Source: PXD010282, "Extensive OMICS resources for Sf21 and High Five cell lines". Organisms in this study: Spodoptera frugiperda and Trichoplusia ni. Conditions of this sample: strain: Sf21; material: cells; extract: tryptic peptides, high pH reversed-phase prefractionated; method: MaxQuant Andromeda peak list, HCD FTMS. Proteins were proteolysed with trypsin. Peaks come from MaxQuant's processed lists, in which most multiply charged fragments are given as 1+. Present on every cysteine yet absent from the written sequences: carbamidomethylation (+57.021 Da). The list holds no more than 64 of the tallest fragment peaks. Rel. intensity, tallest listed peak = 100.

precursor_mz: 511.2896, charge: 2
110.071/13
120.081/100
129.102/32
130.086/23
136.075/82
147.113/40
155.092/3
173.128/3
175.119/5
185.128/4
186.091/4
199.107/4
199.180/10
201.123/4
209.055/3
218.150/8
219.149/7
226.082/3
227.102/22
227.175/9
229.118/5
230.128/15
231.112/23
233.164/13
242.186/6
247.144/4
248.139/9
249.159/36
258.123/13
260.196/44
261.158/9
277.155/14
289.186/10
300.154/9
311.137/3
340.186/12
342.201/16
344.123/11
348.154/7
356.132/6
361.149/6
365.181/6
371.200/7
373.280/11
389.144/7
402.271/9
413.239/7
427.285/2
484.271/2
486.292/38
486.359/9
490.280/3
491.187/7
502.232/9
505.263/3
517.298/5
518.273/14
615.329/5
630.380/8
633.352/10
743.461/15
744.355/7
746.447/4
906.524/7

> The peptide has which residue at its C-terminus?
Lysine, K.

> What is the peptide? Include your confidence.
QFLFPELK (prob. 98%)

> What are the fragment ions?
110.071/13 n/a
120.081/100 immonium F
129.102/32 y1-H2O+
130.086/23 y1-NH3+
136.075/82 n/a
147.113/40 y1+
155.092/3 n/a
173.128/3 n/a
175.119/5 n/a
185.128/4 n/a
186.091/4 n/a
199.107/4 n/a
199.180/10 n/a
201.123/4 n/a
209.055/3 n/a
218.150/8 n/a
219.149/7 n/a
226.082/3 n/a
227.102/22 n/a
227.175/9 n/a
229.118/5 n/a
230.128/15 n/a
231.112/23 n/a
233.164/13 n/a
242.186/6 y2-H2O+
247.144/4 n/a
248.139/9 a2+
249.159/36 n/a
258.123/13 b2-H2O+
260.196/44 y2+
261.158/9 n/a
277.155/14 n/a
289.186/10 n/a
300.154/9 n/a
311.137/3 n/a
340.186/12 internal PEL
342.201/16 n/a
344.123/11 n/a
348.154/7 n/a
356.132/6 n/a
361.149/6 n/a
365.181/6 n/a
371.200/7 n/a
373.280/11 n/a
389.144/7 n/a
402.271/9 n/a
413.239/7 n/a
427.285/2 n/a
484.271/2 n/a
486.292/38 y4+
486.359/9 n/a
490.280/3 n/a
491.187/7 n/a
502.232/9 n/a
505.263/3 n/a
517.298/5 n/a
518.273/14 b4-H2O+
615.329/5 b5-H2O+
630.380/8 n/a
633.352/10 n/a
743.461/15 n/a
744.355/7 n/a
746.447/4 y6+
906.524/7 n/a

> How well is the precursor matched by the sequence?
With a calculated m/z of 511.2895, the error comes to +0.2 ppm.

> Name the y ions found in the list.
y1, y2, y4 and y6.

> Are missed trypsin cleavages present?
None were missed.